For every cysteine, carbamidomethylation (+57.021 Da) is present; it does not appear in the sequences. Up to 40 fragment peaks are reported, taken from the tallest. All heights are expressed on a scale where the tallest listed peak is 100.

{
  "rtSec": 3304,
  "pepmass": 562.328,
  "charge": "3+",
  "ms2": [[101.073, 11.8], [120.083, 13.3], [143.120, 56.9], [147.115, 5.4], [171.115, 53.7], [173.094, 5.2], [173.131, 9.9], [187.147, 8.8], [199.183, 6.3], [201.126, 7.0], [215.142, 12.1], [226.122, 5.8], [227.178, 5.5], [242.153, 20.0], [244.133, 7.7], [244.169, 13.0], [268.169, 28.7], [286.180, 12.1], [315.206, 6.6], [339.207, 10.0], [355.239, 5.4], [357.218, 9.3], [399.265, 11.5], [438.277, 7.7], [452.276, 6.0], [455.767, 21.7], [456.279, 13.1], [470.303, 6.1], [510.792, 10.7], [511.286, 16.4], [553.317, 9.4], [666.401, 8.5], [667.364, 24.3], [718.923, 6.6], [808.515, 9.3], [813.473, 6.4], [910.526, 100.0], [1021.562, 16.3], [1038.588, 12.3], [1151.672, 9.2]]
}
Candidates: unknown

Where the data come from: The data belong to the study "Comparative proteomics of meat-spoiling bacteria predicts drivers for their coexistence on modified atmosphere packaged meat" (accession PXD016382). Recorded for this sample: material: bacterial cells; medium: meat simulation medium; time: exponential growth phase. The digestion used trypsin. Acquired on Q Exactive HF-X with HCD.